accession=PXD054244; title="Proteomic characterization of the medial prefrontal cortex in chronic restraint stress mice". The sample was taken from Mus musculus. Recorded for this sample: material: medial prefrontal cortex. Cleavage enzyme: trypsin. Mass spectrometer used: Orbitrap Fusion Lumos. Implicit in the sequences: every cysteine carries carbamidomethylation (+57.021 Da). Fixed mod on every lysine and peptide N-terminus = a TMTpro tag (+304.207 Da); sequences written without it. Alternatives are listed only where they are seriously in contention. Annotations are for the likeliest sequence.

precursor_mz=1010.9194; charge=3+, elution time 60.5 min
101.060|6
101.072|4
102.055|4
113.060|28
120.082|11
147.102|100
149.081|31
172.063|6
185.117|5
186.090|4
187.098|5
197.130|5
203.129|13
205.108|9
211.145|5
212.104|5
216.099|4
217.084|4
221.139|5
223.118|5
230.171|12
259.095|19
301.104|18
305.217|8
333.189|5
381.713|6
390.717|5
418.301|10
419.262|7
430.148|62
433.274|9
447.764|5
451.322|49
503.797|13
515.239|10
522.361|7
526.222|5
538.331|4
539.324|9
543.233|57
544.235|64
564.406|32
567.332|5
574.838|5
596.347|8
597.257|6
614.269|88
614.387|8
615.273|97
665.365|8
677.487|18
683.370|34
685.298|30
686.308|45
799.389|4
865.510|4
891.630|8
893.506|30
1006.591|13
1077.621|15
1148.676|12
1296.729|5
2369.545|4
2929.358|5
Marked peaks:
mz,ion
451.322,y1
564.406,y2
677.487,y3
891.630,y5
433.274,b1
596.347,b2
683.370,b3
893.506,b5
1006.591,b6
1077.621,b7
1148.676,b8
665.365,b3-H2O
865.510,a5
101.072,imm Q
102.055,imm E
120.082,imm F
305.217,whole tag
Call: QYSPLLAAFTTQGQSELTLLLK, probability 0.99
PTMs: only the fixed ones
Calculated monoisotopic mass: 3029.7298 Da
Share of listed intensity explained: 24%
Bonds covered: 11 of 21
Taxon: Mus musculus
Order not fixed by the main ion series: P4-L5, F9-L17, T18-L19